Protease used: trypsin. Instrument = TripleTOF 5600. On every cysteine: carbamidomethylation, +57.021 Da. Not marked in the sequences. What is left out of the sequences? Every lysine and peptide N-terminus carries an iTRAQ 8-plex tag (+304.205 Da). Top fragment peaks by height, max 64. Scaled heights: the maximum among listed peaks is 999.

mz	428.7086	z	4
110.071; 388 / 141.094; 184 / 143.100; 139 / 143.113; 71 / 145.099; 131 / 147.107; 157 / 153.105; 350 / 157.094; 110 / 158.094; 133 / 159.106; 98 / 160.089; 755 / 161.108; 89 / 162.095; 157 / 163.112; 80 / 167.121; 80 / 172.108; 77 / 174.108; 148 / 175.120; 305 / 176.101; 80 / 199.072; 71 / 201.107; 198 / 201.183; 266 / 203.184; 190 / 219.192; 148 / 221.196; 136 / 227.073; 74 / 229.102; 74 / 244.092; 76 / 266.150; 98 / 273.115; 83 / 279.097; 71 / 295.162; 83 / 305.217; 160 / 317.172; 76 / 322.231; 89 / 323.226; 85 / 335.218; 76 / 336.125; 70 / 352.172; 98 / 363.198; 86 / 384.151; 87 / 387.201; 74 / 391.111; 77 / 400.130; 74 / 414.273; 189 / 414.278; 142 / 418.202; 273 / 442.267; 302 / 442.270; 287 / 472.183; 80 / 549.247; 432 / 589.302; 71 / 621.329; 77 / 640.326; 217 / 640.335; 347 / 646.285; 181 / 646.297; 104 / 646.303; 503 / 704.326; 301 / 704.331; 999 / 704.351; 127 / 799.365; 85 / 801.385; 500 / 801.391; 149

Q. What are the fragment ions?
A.
m/z 175.120: y(1) +R
m/z 418.202: y(3) +QD
m/z 549.247: y(4) +M
m/z 646.297: y(5) +P
m/z 442.270: b(1) +H
m/z 589.302: b(2) +M(+15.99)
m/z 295.162: b(2)++
m/z 704.331: b(3) +D
m/z 801.385: b(4) +P
m/z 158.094: y(1)-NH3
m/z 273.115: y(2)-NH3
m/z 640.335: b(3)-CH4SO
m/z 414.278: a(1)
m/z 266.150: int(PPA)
m/z 472.183: int(PMQD)
m/z 110.071: imm H

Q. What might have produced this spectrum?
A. {"HM(+15.99)DPPPAPMQDR": "99%"}

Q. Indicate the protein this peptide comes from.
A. Microtubule-associated protein 1B (Map1b, P14873), residues 2193 to 2204.

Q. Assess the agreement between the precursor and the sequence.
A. m/z (calc) = 428.7104; error = -4.2 ppm.